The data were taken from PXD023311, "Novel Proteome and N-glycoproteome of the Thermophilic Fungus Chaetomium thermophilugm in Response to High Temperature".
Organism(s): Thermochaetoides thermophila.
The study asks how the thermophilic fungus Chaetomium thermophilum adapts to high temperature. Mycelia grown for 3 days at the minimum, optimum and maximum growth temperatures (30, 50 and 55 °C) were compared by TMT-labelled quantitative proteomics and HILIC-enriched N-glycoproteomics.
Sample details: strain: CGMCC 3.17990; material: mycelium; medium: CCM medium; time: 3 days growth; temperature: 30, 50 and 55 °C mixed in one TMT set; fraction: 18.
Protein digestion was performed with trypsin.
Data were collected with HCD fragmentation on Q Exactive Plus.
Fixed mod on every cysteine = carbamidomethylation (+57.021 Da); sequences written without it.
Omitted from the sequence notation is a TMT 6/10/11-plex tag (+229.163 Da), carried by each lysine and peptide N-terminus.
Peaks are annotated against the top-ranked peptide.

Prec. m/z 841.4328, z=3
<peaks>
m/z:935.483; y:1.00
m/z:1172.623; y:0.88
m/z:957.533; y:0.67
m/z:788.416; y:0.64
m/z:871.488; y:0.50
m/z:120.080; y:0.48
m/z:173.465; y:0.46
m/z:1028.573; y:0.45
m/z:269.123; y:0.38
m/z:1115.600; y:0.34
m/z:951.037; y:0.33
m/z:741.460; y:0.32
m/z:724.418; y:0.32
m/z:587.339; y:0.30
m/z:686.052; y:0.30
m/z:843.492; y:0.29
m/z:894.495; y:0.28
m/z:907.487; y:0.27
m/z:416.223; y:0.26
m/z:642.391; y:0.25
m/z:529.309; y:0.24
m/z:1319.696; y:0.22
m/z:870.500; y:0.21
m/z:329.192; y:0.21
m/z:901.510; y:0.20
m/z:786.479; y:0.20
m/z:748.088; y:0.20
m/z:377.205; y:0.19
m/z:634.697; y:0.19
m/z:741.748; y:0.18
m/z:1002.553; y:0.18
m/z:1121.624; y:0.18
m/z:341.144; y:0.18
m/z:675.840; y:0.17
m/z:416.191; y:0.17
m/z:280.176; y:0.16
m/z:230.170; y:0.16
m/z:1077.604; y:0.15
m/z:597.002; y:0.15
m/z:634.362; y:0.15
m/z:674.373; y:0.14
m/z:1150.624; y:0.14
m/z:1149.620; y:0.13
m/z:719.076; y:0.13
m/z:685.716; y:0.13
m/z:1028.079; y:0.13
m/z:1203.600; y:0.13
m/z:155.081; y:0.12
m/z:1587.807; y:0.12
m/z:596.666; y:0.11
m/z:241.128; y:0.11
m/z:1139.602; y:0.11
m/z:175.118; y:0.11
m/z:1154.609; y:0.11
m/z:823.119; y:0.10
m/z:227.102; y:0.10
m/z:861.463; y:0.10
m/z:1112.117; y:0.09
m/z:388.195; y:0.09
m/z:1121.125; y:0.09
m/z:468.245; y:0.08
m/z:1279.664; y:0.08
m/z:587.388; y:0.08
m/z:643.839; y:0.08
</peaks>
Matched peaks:
175.118: y1 +R
329.192: y3 +GP
416.223: y4 +S
529.309: y5 +I
642.391: y6 +I
741.460: y7 +V
870.500: y8 +E
957.533: y9 +S
1028.573: y10 +A
1115.600: y11 +S
1172.623: y12 +G
1319.696: y13 +F
1587.807: y16 +PGN
377.205: b1 +M[Oxidation]
587.339: b3 +PI
674.373: b4 +S
788.416: b5 +N
935.483: b6 +F
1203.600: b9 +PGN
1154.609: y12-H2O
724.418: b5-CH4SO
871.488: b6-CH4SO
1139.602: b9-CH4SO
907.487: a6
155.081: int PG
269.123: int PGN
416.191: int NFPG
120.080: immonium F
230.170: intact tag
Possible sequences:
#1 M[Oxidation]PISNFPGNFGSASEVIISGPR, confident
Elemental formula: C109[13C]4H177N28[15N]O34S
Theoretical neutral mass: 2521.2838 Da
Error: -2.9 ppm
Bond coverage: 17 of 21
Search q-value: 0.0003
Source protein: Alpha-L-arabinofuranosidase (CTHT_0034750, G0S6F6)
Residues: 187-208
Taxon: Chaetomium thermophilum
Observed mass: 2521.277 Da